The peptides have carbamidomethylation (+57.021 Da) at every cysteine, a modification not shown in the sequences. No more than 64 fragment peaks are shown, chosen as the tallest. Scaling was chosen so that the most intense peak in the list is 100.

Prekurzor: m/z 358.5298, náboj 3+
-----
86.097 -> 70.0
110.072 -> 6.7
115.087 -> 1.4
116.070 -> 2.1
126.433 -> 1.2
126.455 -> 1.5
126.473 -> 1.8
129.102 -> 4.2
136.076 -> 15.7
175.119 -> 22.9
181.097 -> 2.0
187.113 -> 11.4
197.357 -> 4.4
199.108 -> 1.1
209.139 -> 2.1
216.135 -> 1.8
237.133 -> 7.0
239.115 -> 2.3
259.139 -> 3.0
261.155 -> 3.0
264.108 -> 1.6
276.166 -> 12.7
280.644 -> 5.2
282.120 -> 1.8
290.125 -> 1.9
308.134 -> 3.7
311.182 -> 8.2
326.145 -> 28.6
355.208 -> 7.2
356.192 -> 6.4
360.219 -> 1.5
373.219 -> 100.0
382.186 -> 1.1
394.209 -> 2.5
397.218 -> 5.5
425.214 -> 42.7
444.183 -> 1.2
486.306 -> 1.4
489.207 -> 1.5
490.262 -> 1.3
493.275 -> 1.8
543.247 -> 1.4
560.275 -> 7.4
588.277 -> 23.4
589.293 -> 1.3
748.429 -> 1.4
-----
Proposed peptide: STHVYIPTR (99%)
Precursor error: +1.0 ppm | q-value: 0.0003 | Protein match: 1,4-alpha-glucan-branching enzyme (SMACR_04163, A0A8S8ZS78) | Organism: Sordaria macrospora | Neutral mass: 1072.568 Da | Specificity: one end was not made by the enzyme
Fragment ions:
-----
86.097 -> 70.0 [imm. L/I]
110.072 -> 6.7 [imm. H]
115.087 -> 1.4 [unknown]
116.070 -> 2.1 [unknown]
126.433 -> 1.2 [unknown]
126.455 -> 1.5 [unknown]
126.473 -> 1.8 [unknown]
129.102 -> 4.2 [unknown]
136.076 -> 15.7 [imm. Y]
175.119 -> 22.9 [y1+]
181.097 -> 2.0 [internal-PT-H2O]
187.113 -> 11.4 [y3++]
197.357 -> 4.4 [unknown]
199.108 -> 1.1 [internal-PT]
209.139 -> 2.1 [internal-HV-CO]
216.135 -> 1.8 [unknown]
237.133 -> 7.0 [internal-HV]
239.115 -> 2.3 [internal-TH]
259.139 -> 3.0 [y2-NH3+]
261.155 -> 3.0 [unknown]
264.108 -> 1.6 [unknown]
276.166 -> 12.7 [y2+]
280.644 -> 5.2 [unknown]
282.120 -> 1.8 [unknown]
290.125 -> 1.9 [unknown]
308.134 -> 3.7 [b3-H2O+]
311.182 -> 8.2 [unknown]
326.145 -> 28.6 [b3+]
355.208 -> 7.2 [y3-H2O+]
356.192 -> 6.4 [y3-NH3+]
360.219 -> 1.5 [unknown]
373.219 -> 100.0 [y3+]
382.186 -> 1.1 [unknown]
394.209 -> 2.5 [unknown]
397.218 -> 5.5 [a4+]
425.214 -> 42.7 [b4+]
444.183 -> 1.2 [unknown]
486.306 -> 1.4 [y4+]
489.207 -> 1.5 [unknown]
490.262 -> 1.3 [unknown]
493.275 -> 1.8 [unknown]
543.247 -> 1.4 [unknown]
560.275 -> 7.4 [unknown]
588.277 -> 23.4 [b5+]
589.293 -> 1.3 [unknown]
748.429 -> 1.4 [y6+]
-----

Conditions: Source species: Sordaria macrospora. Conditions of this sample: strain: R19027 (wild type); genotype: wild type; genome: PRJNA391581; material: mycelium; time: 7 days; medium: BMM liquid medium; method: trypsin digestion, pH 8. enzyme=trypsin.